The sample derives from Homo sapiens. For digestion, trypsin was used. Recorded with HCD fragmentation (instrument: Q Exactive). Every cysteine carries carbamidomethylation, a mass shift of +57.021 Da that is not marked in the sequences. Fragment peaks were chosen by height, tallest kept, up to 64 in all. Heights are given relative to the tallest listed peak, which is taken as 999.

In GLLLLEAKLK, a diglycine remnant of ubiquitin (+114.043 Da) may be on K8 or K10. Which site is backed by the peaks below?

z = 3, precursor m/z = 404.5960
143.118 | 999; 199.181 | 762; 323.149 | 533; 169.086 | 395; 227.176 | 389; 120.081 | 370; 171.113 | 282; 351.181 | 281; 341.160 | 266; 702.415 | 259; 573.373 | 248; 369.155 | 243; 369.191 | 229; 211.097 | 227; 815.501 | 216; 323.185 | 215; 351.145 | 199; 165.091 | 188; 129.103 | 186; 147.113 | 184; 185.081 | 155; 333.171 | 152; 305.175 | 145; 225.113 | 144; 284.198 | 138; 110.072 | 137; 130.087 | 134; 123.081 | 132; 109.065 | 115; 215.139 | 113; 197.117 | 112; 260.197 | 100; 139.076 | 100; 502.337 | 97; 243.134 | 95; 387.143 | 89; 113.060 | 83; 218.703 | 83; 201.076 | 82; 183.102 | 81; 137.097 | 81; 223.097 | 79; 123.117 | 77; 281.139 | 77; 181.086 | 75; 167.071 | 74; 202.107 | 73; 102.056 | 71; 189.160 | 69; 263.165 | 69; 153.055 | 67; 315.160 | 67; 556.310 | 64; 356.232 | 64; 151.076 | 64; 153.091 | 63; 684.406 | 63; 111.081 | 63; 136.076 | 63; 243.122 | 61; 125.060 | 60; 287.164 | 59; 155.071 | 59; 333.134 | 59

GLLLLEAK(gg)LK, modified at K8. Agreement with y1 at 147.113 and y2 at 260.197 is found for K8 but not for K10.

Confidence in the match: almost certain, 99%
Annotated peaks: E immonium (102.056), y1-H2O (129.103), y1-NH3 (130.087), a2 (143.118), y1 (147.113), b2 (171.113), y2 (260.197), b3 (284.198), y3 (502.337), int(LEAK(gg)) (556.310), y4 (573.373), y5-H2O (684.406), y5 (702.415), y6 (815.501)